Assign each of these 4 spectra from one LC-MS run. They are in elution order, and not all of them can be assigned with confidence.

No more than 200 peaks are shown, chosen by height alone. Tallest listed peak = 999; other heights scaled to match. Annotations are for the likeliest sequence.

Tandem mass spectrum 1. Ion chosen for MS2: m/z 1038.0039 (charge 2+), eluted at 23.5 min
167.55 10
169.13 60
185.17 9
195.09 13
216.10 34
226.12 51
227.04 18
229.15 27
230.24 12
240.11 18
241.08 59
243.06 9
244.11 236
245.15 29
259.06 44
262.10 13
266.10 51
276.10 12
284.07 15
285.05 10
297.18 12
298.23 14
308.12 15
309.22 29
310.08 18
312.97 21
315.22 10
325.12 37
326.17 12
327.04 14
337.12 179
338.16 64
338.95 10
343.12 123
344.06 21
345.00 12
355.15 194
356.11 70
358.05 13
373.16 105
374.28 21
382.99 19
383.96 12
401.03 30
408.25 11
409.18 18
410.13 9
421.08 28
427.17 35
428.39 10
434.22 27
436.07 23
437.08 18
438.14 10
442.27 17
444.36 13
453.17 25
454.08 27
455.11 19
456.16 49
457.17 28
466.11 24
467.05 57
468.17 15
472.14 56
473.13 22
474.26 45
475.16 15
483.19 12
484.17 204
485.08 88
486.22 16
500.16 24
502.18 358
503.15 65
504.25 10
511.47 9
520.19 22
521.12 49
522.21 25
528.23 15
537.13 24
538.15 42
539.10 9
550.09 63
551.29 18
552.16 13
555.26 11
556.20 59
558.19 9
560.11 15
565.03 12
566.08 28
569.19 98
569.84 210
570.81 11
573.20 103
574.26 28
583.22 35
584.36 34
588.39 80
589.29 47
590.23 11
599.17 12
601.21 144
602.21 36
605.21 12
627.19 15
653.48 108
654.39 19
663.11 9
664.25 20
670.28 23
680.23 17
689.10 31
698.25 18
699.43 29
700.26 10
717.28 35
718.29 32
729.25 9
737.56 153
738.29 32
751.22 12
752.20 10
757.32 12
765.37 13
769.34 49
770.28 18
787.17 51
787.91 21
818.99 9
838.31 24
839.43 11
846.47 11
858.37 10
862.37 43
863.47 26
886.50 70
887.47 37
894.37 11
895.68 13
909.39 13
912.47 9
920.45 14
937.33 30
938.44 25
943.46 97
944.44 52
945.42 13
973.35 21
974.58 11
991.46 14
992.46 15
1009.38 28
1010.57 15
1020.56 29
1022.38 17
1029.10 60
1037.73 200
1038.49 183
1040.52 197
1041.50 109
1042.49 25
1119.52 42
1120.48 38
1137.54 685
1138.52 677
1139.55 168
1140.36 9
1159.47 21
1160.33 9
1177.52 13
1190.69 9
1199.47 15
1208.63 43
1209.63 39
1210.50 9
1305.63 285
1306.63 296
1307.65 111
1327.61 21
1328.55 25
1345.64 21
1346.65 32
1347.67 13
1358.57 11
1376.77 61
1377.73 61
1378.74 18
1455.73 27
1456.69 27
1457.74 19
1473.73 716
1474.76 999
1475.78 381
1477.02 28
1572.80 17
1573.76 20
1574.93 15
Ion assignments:
m/z 241.08: b2-H2O+
m/z 355.15: b3-H2O+
m/z 373.16: b3+
m/z 374.28: b3+ isotope
m/z 484.17: b4-H2O+
m/z 502.18: b4+
m/z 503.15: b4+ isotope
m/z 569.19: y10++
m/z 573.20: a5+
m/z 583.22: b5-H2O+
m/z 588.39: y5+
m/z 601.21: b5+
m/z 602.21: b5+ isotope
m/z 653.48: y12++
m/z 670.28: a6+
m/z 699.43: y6-H2O+
m/z 700.26: y6-H2O+ isotope
m/z 717.28: y6+
m/z 737.56: y14++
m/z 769.34: b7+
m/z 770.28: b7+ isotope
m/z 838.31: a8+
m/z 937.33: b9+
m/z 943.46: y8+
m/z 944.44: y8+ isotope
m/z 1040.52: y9+
m/z 1041.50: y9+ isotope
m/z 1119.52: y10-H2O+
m/z 1137.54: y10+
m/z 1208.63: y11+
m/z 1209.63: y11+ isotope
m/z 1305.63: y12+
m/z 1376.77: y13+
m/z 1377.73: y13+ isotope
m/z 1455.73: y14-H2O+
m/z 1473.73: y14+
Candidates, best first:
- EENEVPAPAPPPEEPSKEK isolated at M+1 (high)
Chemical formula: C90H140N22O34
Theoretical neutral mass: 2072.9902 Da
Intensity explained: 38%
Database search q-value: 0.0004
Protein's organism: Homo sapiens

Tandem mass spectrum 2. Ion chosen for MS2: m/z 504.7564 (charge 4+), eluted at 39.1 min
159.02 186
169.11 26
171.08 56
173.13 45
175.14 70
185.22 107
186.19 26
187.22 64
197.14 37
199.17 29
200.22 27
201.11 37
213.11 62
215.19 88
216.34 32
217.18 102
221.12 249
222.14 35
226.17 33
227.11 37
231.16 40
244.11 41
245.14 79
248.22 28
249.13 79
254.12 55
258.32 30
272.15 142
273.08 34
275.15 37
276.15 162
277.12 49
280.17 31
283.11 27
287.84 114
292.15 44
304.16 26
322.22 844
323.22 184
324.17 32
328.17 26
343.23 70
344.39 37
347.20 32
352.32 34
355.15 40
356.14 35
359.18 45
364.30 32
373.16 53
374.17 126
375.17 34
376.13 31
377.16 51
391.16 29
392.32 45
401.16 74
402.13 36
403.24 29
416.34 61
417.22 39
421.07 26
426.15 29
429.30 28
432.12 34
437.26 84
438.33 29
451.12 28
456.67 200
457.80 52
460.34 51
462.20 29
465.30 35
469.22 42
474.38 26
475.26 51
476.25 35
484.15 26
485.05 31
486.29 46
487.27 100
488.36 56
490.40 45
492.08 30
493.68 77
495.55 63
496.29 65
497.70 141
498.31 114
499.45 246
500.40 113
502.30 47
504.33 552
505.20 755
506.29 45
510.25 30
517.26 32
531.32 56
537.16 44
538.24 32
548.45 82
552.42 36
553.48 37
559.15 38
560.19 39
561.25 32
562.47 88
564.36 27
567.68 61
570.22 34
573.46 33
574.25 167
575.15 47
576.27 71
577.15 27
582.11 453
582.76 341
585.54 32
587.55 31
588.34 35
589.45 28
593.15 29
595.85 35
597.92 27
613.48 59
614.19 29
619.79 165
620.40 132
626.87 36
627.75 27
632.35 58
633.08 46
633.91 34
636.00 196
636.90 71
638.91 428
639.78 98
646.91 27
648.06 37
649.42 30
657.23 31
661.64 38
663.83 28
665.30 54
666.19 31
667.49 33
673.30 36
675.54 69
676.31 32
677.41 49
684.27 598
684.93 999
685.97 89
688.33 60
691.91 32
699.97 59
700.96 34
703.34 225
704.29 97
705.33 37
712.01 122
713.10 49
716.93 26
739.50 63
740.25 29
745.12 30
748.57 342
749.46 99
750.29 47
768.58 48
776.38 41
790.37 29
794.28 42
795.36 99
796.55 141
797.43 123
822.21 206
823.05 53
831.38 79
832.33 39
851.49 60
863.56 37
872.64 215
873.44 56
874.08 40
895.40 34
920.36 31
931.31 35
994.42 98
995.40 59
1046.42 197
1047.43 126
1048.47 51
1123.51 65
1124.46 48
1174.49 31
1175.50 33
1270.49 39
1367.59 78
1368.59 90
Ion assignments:
m/z 159.02: b2+
m/z 175.14: y1+
m/z 244.11: a3+
m/z 272.15: b3+
m/z 287.84: y4++
m/z 322.22: y2+
m/z 437.26: y3+
m/z 438.33: y3+ isotope
m/z 456.67: y10+++
m/z 497.70: y7++
m/z 499.45: y11+++
m/z 548.45: y12+++
m/z 562.47: y8++
m/z 574.25: y4+
m/z 575.15: y4+ isotope
m/z 582.11: y13+++
m/z 619.79: y14+++
m/z 620.40: a6+
m/z 636.00: y9++
m/z 638.91: y15+++
m/z 684.27: y10++
m/z 703.34: y5+
m/z 704.29: y5+ isotope
m/z 748.57: y11++
m/z 822.21: y12++
m/z 831.38: y6+
m/z 832.33: y6+ isotope
m/z 872.64: y13++
m/z 994.42: y7+
m/z 995.40: y7+ isotope
m/z 1123.51: y8+
m/z 1124.46: y8+ isotope
m/z 1367.59: y10+
Candidates, best first:
- TGITFKPFEYKEHDFR isolated at M+1 (high)
Chemical formula: C95H135N23O26
Theoretical neutral mass: 2013.9949 Da
Intensity explained: 35%
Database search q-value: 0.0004
Protein's organism: Homo sapiens

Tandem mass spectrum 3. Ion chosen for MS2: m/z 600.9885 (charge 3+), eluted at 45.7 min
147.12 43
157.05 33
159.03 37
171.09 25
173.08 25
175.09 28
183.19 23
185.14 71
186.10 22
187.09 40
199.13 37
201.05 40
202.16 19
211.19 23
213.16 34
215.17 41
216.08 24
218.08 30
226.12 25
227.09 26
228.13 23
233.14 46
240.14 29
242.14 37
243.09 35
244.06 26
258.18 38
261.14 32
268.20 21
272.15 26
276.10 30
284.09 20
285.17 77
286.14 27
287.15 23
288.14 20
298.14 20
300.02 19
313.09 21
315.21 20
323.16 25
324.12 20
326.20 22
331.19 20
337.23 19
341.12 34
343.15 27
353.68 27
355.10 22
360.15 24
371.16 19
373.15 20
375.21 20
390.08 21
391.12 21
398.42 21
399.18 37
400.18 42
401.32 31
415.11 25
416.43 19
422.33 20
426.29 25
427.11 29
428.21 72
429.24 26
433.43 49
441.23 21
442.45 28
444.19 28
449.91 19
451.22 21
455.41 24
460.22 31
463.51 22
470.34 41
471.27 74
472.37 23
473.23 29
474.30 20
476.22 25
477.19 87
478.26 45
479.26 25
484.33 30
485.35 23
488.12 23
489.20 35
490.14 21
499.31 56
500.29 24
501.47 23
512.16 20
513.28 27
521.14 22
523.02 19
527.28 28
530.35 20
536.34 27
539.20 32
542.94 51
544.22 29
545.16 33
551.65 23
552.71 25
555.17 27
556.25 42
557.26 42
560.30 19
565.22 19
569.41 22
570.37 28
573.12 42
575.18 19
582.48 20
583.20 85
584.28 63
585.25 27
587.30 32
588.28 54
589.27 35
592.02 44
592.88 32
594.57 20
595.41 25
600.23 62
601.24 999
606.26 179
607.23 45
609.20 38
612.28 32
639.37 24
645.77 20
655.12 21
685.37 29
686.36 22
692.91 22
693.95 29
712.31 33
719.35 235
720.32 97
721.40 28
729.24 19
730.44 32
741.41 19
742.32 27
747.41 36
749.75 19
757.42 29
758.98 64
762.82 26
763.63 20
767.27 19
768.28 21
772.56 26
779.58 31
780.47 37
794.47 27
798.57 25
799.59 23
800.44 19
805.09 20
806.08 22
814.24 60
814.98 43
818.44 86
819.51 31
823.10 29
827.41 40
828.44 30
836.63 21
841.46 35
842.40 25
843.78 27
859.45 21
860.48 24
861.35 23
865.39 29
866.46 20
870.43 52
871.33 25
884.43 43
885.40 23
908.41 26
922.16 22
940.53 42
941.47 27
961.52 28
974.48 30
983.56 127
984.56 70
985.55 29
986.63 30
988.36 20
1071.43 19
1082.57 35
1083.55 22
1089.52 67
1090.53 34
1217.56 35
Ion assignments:
m/z 147.12: y1+
m/z 157.05: b2+
m/z 159.03: immonium W
m/z 276.10: y2+
m/z 285.17: b3+
m/z 471.27: b4+
m/z 472.37: b4+ isotope
m/z 477.19: y4+
m/z 606.26: y5+
m/z 607.23: y5+ isotope
m/z 712.31: b6+
m/z 719.35: y6+
m/z 720.32: y6+ isotope
m/z 758.98: y13++
m/z 818.44: y7+
m/z 819.51: y7+ isotope
m/z 823.10: y14++
m/z 827.41: b7+
m/z 884.43: b8+
m/z 885.40: b8+ isotope
m/z 974.48: y9+
m/z 983.56: b9+
m/z 984.56: b9+ isotope
m/z 1082.57: b10+
m/z 1083.55: b10+ isotope
m/z 1089.52: y10+
m/z 1090.53: y10+ isotope
m/z 1217.56: y11+
Candidates, best first:
- GVQWIKN[+0.9840]GVVLESNEK (high)
Chemical formula: C80H129N21O26
Theoretical neutral mass: 1799.9418 Da
Mass error: +1.1 ppm
Intensity explained: 23%
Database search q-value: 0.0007
Protein's organism: Homo sapiens

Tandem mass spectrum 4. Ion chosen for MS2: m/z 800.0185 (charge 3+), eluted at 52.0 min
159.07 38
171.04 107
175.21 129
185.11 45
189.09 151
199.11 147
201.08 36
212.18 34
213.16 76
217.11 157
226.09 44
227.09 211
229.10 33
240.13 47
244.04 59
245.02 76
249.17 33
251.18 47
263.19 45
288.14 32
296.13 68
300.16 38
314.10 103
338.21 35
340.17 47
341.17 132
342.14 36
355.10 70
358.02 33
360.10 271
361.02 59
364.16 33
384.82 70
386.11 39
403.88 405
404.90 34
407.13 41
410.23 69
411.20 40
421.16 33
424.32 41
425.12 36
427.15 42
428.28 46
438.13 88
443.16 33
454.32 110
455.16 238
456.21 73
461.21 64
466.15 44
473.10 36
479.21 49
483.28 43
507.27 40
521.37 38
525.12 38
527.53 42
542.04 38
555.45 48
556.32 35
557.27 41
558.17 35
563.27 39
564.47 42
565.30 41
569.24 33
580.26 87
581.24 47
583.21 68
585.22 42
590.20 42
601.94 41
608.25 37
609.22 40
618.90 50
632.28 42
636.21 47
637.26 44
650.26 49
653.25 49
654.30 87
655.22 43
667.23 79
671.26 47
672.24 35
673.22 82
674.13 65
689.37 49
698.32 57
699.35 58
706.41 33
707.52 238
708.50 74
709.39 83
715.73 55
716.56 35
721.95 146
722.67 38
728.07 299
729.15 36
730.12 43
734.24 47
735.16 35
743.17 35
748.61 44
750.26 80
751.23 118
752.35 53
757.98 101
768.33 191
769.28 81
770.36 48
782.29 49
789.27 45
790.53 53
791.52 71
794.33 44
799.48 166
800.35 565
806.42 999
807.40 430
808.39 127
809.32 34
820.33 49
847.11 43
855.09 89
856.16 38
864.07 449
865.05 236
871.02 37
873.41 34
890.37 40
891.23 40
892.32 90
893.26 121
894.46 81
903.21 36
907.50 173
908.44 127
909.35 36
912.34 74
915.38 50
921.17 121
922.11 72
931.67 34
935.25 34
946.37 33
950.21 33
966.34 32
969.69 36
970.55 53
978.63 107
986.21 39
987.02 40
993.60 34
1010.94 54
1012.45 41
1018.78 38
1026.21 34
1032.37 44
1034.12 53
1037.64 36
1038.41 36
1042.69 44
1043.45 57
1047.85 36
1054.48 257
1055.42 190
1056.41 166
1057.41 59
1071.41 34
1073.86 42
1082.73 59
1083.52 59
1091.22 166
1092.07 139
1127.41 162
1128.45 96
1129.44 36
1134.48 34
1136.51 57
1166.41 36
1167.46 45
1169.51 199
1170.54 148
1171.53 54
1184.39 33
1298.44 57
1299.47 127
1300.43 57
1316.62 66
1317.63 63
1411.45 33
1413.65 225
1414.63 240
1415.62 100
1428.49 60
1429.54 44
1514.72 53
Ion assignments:
m/z 175.21: y1+
m/z 189.09: a2+
m/z 199.11: b2-H2O+
m/z 217.11: b2+
m/z 296.13: b3-H2O+
m/z 314.10: b3+
m/z 403.88: y6++
m/z 443.16: b4+
m/z 454.32: y7++
m/z 557.27: b5+
m/z 580.26: y4+
m/z 654.30: b6-H2O+
m/z 673.22: b12++
m/z 707.52: y11++
m/z 709.39: y5+
m/z 728.07: y18+++
m/z 751.23: b7-H2O+
m/z 757.98: y12++
m/z 806.42: y6+
m/z 807.40: y6+ isotope
m/z 855.09: y14-H2O++
m/z 864.07: y14++
m/z 907.50: y7+
m/z 908.44: y7+ isotope
m/z 978.63: y16++
m/z 1054.48: y8+
m/z 1055.42: y8+ isotope
m/z 1169.51: y9+
m/z 1170.54: y9+ isotope
m/z 1316.62: y10+
m/z 1317.63: y10+ isotope
m/z 1413.65: y11+
m/z 1414.63: y11+ isotope
m/z 1514.72: y12+
Candidates, best first:
- DTPENN[+0.9840]PDTPFDFTPENYKR (low)
- DTPEN[+0.9840]NPDTPFDFTPENYKR (low)
Protein's organism: Homo sapiens

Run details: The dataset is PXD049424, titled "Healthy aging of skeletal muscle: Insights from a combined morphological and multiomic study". The sample derives from Homo sapiens. Experimental condition: material: skeletal muscle biopsy; clinical group: healthy (no neuromuscular disorder); extract: whole tissue protein lysate, tryptic digest. Proteins were proteolysed with trypsin. Setup: Orbitrap Fusion Lumos, HCD. Fragments were measured at unit resolution, so match them within 0.5 m/z.